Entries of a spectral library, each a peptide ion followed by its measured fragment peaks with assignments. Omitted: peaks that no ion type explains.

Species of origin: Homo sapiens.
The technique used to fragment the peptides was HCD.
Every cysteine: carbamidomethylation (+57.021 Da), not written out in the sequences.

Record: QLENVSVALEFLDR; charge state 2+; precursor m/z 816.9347
101.071 8 a1
102.055 14 Imm-E
158.092 9 y1-NH3
175.119 78 y1
214.155 67 a2
216.097 4 internal-EN-CO
224.139 24 b2-H2O
225.123 27 b2-NH3
226.082 15 internal-EN-H2O
242.150 20 b2
243.134 5 internal-LE
244.093 18 internal-EN
273.119 6 y2-NH3
290.146 6 y2
353.183 8 b3-H2O
354.165 12 b3-NH3
371.192 14 b3
390.205 5 internal-LEF
403.230 6 y3
467.225 15 b4-H2O
468.210 19 b4-NH3
533.267 5 y4-NH3
550.298 20 y4
567.277 13 b5-NH3
679.344 11 y5
792.425 22 y6
863.462 46 y7
962.533 33 y8
1049.564 100 y9
1148.639 14 y10
1262.682 18 y11
1391.706 15 y12
Match confidence: almost certain

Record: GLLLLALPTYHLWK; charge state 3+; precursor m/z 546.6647
110.071 3 Imm-H
129.102 3 y1-H2O
130.086 3 y1-NH3
143.118 41 a2
147.113 5 y1
157.133 20 internal-LA-CO
171.113 30 b2
185.128 30 internal-LA
199.108 4 internal-PT
199.180 41 internal-LL-CO
227.175 43 internal-LL
251.150 4 internal-HL
284.197 47 b3
298.212 40 internal-LLA
301.129 2 internal-YH
333.192 10 y2
340.259 6 internal-LLL
369.286 7 a4
397.281 10 b4
402.177 3 internal-TYH
411.296 9 internal-LLLA
414.213 4 internal-YHL
446.276 6 y3
463.747 4 y7-H2O²⁺
472.753 69 y7²⁺
499.230 12 internal-PTYH
515.261 2 internal-TYHL
529.295 13 y8²⁺
564.815 2 y9²⁺
565.319 3 y9²⁺+i
583.335 9 y4
612.313 24 internal-PTYHL
621.357 5 y10²⁺
621.857 5 y10²⁺+i
746.398 10 y5
798.392 13 internal-PTYHLW
847.445 15 y6
926.488 6 y7-H2O
944.498 100 y7
1057.583 10 y8
1128.619 13 y9
1241.697 3 y10
Match confidence: almost certain

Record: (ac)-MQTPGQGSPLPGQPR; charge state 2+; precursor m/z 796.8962
146.063 3 a1
174.058 18 b1
175.118 3 y1
185.090 2 internal-SP
202.119 4 internal-QT-CO
212.104 3 internal-QT-H2O
230.114 3 internal-QT
272.171 24 y2
283.141 25 internal-PGQ
302.116 40 b2
340.162 5 internal-PGQG
375.171 3 a3
403.165 25 b3
427.193 22 internal-PGQGS
537.275 3 y5-NH3
554.304 100 y5
586.812 14 y12-H2O²⁺
587.303 4 y12-NH3²⁺
595.818 48 y12²⁺
637.333 12 y13-H2O²⁺
646.340 14 y13²⁺
667.284 4 b6-H2O
667.393 4 y6
701.360 4 y14-H2O²⁺
764.441 67 y7
851.472 16 y8
908.496 36 y9
1036.545 9 y10
1093.575 11 y11
1172.614 5 y12-H2O
1173.607 8 y12-NH3
1190.627 99 y12
Match confidence: almost certain